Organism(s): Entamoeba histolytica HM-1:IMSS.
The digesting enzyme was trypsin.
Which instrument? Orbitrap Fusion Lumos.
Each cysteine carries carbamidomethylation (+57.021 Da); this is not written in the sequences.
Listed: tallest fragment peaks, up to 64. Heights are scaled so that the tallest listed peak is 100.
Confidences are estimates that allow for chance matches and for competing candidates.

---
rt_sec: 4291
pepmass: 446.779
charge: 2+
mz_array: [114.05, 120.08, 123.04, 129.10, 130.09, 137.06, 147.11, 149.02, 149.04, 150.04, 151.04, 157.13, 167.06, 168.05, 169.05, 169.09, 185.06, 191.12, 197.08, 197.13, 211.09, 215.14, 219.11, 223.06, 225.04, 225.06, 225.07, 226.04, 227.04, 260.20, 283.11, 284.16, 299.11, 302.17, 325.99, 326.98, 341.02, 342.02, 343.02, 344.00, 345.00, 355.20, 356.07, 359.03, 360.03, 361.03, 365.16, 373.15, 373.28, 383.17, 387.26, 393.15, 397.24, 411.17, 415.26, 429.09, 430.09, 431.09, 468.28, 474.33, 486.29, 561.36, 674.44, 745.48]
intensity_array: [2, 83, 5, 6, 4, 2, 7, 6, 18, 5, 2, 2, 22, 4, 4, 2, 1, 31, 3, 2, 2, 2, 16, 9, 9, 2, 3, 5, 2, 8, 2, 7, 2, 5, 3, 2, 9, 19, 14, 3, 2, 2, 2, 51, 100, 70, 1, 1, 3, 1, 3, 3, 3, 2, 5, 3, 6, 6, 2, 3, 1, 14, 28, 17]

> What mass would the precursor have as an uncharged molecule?
891.543 Da [(m/z − 1.00728) × 2].

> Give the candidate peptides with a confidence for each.
FALSTLLK
Conf.: firm, 99%

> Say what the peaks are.
120.08 [imm(F)]; 191.12 [a2]; 674.44 [y6]; 745.48 [y7]; 219.11 [b2]; 561.36 [y5]; 260.20 [y2]; 284.16 [LST-18 internal]; 147.11 [y1]; 129.10 [y1-18]; 415.26 [LSTL internal]; 302.17 [LST internal]; 130.09 [y1-17]; 474.33 [y4]; 373.28 [y3]

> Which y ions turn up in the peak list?
y1, y2, y3, y4, y5, y6 and y7.

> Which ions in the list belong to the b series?
b2.

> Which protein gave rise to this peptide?
HEAT repeat domain containing protein (EHI_068630, C4LU53), residues 525 to 532; number of other genes with the same peptide: 1.